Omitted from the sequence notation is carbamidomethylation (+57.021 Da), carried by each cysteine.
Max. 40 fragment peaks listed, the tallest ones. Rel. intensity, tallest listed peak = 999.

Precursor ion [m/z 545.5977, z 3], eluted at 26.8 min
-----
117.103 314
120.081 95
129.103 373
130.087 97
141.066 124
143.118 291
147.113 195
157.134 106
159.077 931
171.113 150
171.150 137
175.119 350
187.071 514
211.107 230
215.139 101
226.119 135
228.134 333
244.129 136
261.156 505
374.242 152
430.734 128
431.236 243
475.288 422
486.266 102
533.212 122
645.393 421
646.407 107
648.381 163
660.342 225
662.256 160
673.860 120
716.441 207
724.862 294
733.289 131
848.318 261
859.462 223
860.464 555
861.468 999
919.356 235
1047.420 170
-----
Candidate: DAETRCDAAGITLNK 0.99
Mods: only the fixed ones; Chemical formula: C65H111N21O26S; Monoisotopic mass: 1633.7730 Da; Precursor error: -1.0 ppm; Bonds covered: 11 of 14; Measured neutral mass: 1633.771 Da; Stretches of unproven order: D1-A2, T4-C6
Peaks accounted for: 159.077 a2+; 187.071 b2+; 261.156 y2+; 475.288 y4+; 645.393 y6+; 129.103 y1-H2O+; 228.134 internal-LN; 724.862 y13++; 143.118 internal-GI-CO; 848.318 b7+; 919.356 b8+; 660.342 y12++; 147.113 y1+; 1047.420 b10+; 374.242 y3+; 171.113 internal-GI; 244.129 y2-NH3+; 733.289 b6+; 533.212 internal-TRCD; 215.139 internal-IT; 130.087 y1-NH3+

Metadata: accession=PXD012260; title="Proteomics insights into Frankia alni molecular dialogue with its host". Biological source: Frankia alni ACN14a. Conditions of this sample: strain: ACN14a. Proteolytic enzyme: trypsin. Spectra were acquired on Q Exactive.